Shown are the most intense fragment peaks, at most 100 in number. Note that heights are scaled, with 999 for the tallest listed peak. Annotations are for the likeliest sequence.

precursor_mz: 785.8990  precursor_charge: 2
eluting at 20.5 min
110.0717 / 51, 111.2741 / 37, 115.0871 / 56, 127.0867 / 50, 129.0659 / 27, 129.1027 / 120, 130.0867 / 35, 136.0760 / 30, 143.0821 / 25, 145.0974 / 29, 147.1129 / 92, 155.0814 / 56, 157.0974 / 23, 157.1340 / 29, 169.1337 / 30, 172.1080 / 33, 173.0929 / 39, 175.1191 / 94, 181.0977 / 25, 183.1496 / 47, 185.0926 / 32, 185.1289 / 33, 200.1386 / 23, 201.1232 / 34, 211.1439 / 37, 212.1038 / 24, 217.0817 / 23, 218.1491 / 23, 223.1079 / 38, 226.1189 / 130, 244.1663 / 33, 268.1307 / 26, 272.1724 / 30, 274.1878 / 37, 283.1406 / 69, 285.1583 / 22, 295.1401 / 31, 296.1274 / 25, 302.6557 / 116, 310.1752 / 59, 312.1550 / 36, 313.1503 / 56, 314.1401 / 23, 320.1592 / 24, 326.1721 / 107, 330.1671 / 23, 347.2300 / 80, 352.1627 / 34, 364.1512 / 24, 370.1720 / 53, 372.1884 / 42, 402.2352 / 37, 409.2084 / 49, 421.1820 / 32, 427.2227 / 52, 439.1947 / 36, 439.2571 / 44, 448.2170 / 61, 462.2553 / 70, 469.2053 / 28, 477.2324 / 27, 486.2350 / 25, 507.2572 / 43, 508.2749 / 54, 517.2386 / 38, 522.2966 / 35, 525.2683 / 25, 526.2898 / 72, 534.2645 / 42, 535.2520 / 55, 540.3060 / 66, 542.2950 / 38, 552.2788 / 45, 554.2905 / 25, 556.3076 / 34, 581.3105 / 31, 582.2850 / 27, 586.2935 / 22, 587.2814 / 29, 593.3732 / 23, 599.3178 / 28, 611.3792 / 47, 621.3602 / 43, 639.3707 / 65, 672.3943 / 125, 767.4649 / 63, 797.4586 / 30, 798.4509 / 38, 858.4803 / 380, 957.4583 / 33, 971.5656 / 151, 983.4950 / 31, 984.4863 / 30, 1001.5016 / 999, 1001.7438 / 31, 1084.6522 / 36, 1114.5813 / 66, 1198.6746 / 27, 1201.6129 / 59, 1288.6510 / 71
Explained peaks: 127.09 -> a2, 155.08 -> b2, 175.12 -> y1, 272.17 -> y2, 283.14 -> b3, 295.14 -> internal-PQS-H2O, 313.15 -> internal-PQS, 352.16 -> b4-H2O, 370.17 -> b4, 409.21 -> y9++, 439.19 -> b5-H2O, 552.28 -> b6-H2O, 983.50 -> y11-H2O, 984.49 -> y11-NH3, 1001.50 -> y11, 1114.58 -> y12, 1201.61 -> y13, 1288.65 -> y14
Peptide call: GPQSSIPSSSTGGGVPR
Assignment confidence: very high
Formula: C64H107N21O25
Mass error: +5.6 ppm
Matched intensity: 32%
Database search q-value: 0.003
Protein match: Cyclin protein FAM58A (EmuJ_000149700, A0A087VZB5)
Location: 14-30
Measured neutral mass: 1569.783 Da
Cleavage: one end was not made by the enzyme
Stretches of unproven order: G1-P2, P7-S8, S9-V15

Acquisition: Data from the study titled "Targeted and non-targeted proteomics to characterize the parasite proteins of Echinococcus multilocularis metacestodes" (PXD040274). The sample under study is from Echinococcus multilocularis. Sample conditions: material: metacestode vesicle tissue; method: nanoLC C18, Q Exactive, data-dependent label-free. The proteins had been digested by trypsin. The fragments were produced by HCD.